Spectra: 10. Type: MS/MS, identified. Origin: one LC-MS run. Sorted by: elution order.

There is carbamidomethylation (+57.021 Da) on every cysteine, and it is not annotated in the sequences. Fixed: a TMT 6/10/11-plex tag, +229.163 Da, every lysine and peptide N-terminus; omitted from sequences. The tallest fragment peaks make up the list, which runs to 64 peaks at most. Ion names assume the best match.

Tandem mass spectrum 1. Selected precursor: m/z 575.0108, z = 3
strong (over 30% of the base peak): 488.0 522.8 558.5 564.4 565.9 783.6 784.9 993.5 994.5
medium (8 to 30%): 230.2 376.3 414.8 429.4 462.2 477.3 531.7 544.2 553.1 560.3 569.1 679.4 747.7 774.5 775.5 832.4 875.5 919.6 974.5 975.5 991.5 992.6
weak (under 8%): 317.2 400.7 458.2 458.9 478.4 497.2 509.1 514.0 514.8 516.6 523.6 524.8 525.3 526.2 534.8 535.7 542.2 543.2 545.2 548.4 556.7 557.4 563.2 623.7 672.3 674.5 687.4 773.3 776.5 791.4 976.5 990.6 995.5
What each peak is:
| m/z | ion |
|---|---|
| 376.3 | y_1 |
| 414.8 | b_3²⁺ |
| 477.3 | y_2 |
| 478.4 | y_2+i |
| 522.8 | b_5²⁺ |
| 564.4 | y_3 |
| 674.5 | b_8²⁺ |
| 679.4 | y_4 |
Likeliest peptide: KLQSEDSTK [0.99]
Formula: C66[13C]12H134N15[15N]3O24; Organism: Mus musculus; Observed mass: 1722.011 Da; Residues the ladder does not order: K1-Q3, S4-E5

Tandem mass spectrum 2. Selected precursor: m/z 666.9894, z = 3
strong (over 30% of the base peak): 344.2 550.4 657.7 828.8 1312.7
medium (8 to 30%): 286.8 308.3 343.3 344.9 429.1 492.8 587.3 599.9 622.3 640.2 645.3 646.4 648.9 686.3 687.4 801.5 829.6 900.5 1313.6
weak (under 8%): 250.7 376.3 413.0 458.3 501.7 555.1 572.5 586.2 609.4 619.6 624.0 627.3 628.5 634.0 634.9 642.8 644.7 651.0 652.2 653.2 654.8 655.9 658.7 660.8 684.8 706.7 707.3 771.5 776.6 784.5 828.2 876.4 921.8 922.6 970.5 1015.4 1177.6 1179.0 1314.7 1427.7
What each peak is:
| m/z | ion |
|---|---|
| 286.8 | b_3²⁺ |
| 343.3 | y_3 |
| 344.2 | b_4²⁺ |
| 458.3 | y_4 |
| 492.8 | b_7²⁺ |
| 550.4 | b_8²⁺ |
| 572.5 | b_3 |
| 587.3 | y_5 |
| 599.9 | b_9²⁺ |
| 657.7 | b_10²⁺ |
| 686.3 | y_6 |
| 687.4 | b_4 |
| 771.5 | b_12²⁺ |
| 784.5 | b_5 |
| 801.5 | y_7 |
| 828.8 | b_13²⁺ |
| 900.5 | y_8 |
| 1015.4 | y_9 |
| 1312.7 | y_12 |
| 1427.7 | y_13 |
Likeliest peptide: RADDPAEDVDVEDAPR [0.99]
Formula: C79[13C]4H132N23[15N]O33; Organism: Mus musculus; Observed mass: 1997.946 Da; Residues the ladder does not order: R1-D3, A6-E7, A14-R16

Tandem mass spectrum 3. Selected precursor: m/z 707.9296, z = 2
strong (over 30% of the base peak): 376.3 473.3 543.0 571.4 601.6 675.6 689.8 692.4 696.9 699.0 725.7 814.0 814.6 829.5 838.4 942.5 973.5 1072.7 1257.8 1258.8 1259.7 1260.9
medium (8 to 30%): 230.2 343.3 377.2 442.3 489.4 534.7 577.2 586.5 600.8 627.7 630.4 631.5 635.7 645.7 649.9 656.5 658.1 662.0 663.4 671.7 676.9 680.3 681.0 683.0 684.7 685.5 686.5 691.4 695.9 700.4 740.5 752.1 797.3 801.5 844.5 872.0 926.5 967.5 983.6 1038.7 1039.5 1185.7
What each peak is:
| m/z | ion |
|---|---|
| 343.3 | b_1 |
| 376.3 | y_1 |
| 442.3 | b_2 |
| 473.3 | y_2 |
| 571.4 | b_3 |
| 586.5 | y_3 |
| 699.0 | p-H2O²⁺ |
| 700.4 | b_4 |
| 829.5 | b_5 |
| 844.5 | y_5 |
| 942.5 | b_6 |
| 973.5 | y_6 |
| 1039.5 | b_7 |
| 1072.7 | y_7 |
Likeliest peptide: LVEEELPK [0.99]
Formula: C59[13C]8H113N11[15N]2O19; Organism: Mus musculus; Observed mass: 1413.845 Da; Residues the ladder does not order: none

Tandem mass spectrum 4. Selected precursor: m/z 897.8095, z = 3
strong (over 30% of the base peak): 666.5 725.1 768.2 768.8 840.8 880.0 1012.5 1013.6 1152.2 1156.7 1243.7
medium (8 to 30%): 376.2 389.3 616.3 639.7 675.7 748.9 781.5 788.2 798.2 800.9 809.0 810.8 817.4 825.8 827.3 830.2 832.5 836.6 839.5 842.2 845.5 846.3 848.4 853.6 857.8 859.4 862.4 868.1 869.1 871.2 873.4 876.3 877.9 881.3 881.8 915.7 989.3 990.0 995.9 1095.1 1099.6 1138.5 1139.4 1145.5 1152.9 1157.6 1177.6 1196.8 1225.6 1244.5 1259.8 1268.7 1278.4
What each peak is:
| m/z | ion |
|---|---|
| 389.3 | y_3 |
| 616.3 | y_5 |
| 725.1 | b_12²⁺ |
| 768.8 | b_13²⁺ |
| 781.5 | b_5 |
| 840.8 | b_15²⁺ |
| 880.0 | b_16-H2O²⁺ |
| 915.7 | y_8 |
| 1012.5 | y_9 |
| 1013.6 | y_9+i |
| 1099.6 | y_10 |
| 1152.2 | b_21²⁺ |
| 1156.7 | y_11 |
| 1157.6 | y_11+i |
| 1177.6 | b_9 |
| 1243.7 | y_12 |
| 1244.5 | y_12+i |
Likeliest peptide: GMYLSPEGLTAVSGSPDLANLTLR [0.90]
Formula: C115[13C]4H196N29[15N]O38S; Organism: Mus musculus; Observed mass: 2690.407 Da; Residues the ladder does not order: G1-S5, P6-L9, T10-V12, D17-A19, N20-L21, T22-R24

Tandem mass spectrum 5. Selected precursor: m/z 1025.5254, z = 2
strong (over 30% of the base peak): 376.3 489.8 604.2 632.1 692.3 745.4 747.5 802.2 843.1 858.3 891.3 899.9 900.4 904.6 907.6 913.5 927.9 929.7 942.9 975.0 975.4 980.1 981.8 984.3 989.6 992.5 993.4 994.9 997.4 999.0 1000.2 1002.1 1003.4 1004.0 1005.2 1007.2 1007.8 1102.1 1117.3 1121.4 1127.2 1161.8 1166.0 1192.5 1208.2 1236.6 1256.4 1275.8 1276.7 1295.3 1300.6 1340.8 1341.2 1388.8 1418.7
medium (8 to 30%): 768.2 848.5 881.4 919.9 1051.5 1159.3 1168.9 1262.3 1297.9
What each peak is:
| m/z | ion |
|---|---|
| 745.4 | b_5 |
| 747.5 | y_6 |
| 1121.4 | y_9 |
| 1192.5 | y_10 |
| 1418.7 | y_12 |
Likeliest peptide: DSSILIAVCDDASIWR [0.90]
Formula: C86[13C]4H145N22[15N]O29S; Organism: Mus musculus; Observed mass: 2049.036 Da; Residues the ladder does not order: D1-I4, V8-D10, D11-R16

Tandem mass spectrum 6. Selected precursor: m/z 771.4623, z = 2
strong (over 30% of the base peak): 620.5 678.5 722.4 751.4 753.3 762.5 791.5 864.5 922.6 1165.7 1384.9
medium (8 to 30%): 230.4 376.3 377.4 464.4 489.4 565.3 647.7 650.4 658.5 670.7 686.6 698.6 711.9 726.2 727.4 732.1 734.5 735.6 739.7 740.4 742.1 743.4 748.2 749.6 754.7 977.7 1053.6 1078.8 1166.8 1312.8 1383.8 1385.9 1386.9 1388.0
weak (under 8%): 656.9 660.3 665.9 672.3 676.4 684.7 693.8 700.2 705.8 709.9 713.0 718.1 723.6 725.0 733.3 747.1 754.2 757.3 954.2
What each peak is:
| m/z | ion |
|---|---|
| 376.3 | y_1 |
| 464.4 | b_2 |
| 489.4 | y_2 |
| 565.3 | b_3 |
| 620.5 | y_3 |
| 660.3 | b_4-H2O |
| 678.5 | b_4 |
| 734.5 | y_4-NH3 |
| 751.4 | y_4 |
| 762.5 | p-H2O²⁺ |
| 791.5 | b_5 |
| 864.5 | y_5 |
| 922.6 | b_6 |
| 977.7 | y_6 |
| 1053.6 | b_7 |
| 1078.8 | y_7 |
| 1165.7 | y_8 |
Likeliest peptide: FSTLLMMLK [0.99]
Formula: C66[13C]8H126N12[15N]2O16S2; Organism: Mus musculus; Observed mass: 1540.910 Da; Residues the ladder does not order: none

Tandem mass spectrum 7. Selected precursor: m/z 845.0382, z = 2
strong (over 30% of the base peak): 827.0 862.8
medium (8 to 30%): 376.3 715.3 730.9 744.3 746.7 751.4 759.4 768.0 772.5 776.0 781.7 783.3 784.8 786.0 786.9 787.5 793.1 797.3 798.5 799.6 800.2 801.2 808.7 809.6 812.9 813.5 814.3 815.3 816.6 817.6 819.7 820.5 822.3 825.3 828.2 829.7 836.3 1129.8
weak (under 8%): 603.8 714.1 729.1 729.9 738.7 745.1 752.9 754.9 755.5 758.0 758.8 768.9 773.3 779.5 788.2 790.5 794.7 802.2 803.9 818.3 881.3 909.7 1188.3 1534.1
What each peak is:
| m/z | ion |
|---|---|
| 376.3 | y_1 |
| 836.3 | p-H2O²⁺ |
| 1129.8 | b_8 |
Likeliest peptide: FLNGLEILLAK [0.90]
Formula: C75[13C]8H139N15[15N]2O19; Organism: Mus musculus; Observed mass: 1688.062 Da; Residues the ladder does not order: F1-L8, L9-A10

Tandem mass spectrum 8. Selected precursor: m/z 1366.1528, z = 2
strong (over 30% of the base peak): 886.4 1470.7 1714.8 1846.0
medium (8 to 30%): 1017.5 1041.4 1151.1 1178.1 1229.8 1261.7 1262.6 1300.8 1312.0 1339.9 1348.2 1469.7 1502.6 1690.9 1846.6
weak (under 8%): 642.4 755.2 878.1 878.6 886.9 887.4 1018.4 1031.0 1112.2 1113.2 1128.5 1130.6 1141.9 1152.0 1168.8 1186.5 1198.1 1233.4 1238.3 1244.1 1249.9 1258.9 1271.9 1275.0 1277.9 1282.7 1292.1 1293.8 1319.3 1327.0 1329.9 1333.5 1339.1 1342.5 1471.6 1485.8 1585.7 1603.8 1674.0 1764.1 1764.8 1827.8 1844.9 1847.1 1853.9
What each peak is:
| m/z | ion |
|---|---|
| 878.6 | b_5 |
| 886.4 | y_8 |
| 1017.5 | y_9 |
| 1018.4 | y_9+i |
| 1041.4 | b_6 |
| 1229.8 | b_8 |
| 1261.7 | y_11 |
| 1262.6 | y_11+i |
| 1470.7 | b_10 |
| 1471.6 | b_10+i |
| 1485.8 | y_13-NH3 |
| 1502.6 | y_13 |
| 1603.8 | y_14 |
| 1690.9 | y_15 |
| 1714.8 | b_12 |
| 1827.8 | b_13-H2O |
| 1846.0 | b_13 |
| 1853.9 | y_16 |
Likeliest peptide: DIEQYYSTQIDEMPMNLADLI [0.90]
Formula: C117[13C]4H188N25[15N]O41S2; Observed mass: 2730.291 Da; Residues the ladder does not order: D1-Y5, Q9-I10, D11-E12, P14-I21

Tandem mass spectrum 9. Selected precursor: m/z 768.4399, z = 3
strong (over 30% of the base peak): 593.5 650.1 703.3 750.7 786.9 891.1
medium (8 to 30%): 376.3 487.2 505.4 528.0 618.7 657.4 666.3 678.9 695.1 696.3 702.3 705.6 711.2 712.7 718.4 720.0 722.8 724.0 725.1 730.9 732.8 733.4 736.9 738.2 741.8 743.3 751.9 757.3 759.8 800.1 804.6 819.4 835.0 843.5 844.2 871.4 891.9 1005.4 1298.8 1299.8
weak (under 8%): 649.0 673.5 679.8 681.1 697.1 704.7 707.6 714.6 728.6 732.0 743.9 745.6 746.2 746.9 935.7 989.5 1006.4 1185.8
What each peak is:
| m/z | ion |
|---|---|
| 376.3 | y_1 |
| 505.4 | y_2 |
| 528.0 | b_8²⁺ |
| 593.5 | b_9²⁺ |
| 618.7 | y_3 |
| 650.1 | b_10²⁺ |
| 705.6 | y_4 |
| 743.3 | b_11²⁺ |
| 800.1 | b_12²⁺ |
| 819.4 | y_5 |
| 843.5 | b_13²⁺ |
| 891.1 | b_14-H2O²⁺ |
| 1185.8 | b_9 |
| 1298.8 | b_10 |
Likeliest peptide: ITPLESALMIWNSIEK [0.90]
Formula: C100[13C]8H177N21[15N]2O29S; Organism: Mus musculus; Observed mass: 2302.298 Da; Residues the ladder does not order: I1-L8

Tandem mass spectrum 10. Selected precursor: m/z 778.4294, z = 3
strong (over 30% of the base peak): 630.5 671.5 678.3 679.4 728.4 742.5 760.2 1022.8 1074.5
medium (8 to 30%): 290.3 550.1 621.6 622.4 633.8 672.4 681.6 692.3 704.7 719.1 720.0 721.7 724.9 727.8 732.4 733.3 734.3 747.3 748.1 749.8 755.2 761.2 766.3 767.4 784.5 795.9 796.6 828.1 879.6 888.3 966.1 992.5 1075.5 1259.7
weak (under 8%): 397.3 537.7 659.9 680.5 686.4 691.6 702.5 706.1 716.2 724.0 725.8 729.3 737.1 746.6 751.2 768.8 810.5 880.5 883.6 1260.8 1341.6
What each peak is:
| m/z | ion |
|---|---|
| 550.1 | y_4 |
| 630.5 | y_11²⁺ |
| 671.5 | b_11²⁺ |
| 678.3 | b_4 |
| 719.1 | b_12-H2O²⁺ |
| 727.8 | b_12²⁺ |
| 766.3 | y_6 |
| 767.4 | y_6+i |
| 784.5 | b_13²⁺ |
| 828.1 | b_14²⁺ |
| 883.6 | b_15-H2O²⁺ |
| 966.1 | b_16²⁺ |
| 992.5 | y_8 |
| 1022.8 | b_17²⁺ |
| 1074.5 | b_8 |
| 1075.5 | b_8+i |
| 1259.7 | y_11 |
| 1260.8 | y_11+i |
| 1341.6 | b_11 |
Likeliest peptide: FGMLPLGEPAVLISEFLDR [0.99]
Formula: C106[13C]4H174N23[15N]O29S; Organism: Mus musculus; Observed mass: 2332.266 Da; Residues the ladder does not order: F1-L4, P5-E8, P9-V11, D18-R19

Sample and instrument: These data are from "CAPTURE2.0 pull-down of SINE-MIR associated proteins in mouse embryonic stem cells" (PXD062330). The sample is from Mus musculus. Sample conditions: strain: embryonic stem cells; material: cells; extract: CAPTURE2.0 biotin pull-down (biotinylated dCas9 with MIR-targeting sgRNAs). Cleavage enzyme: trypsin. Mass spectrometer: Orbitrap Eclipse. Fragmentation method: CID. Fragments were measured at unit resolution, so match them within 0.5 m/z.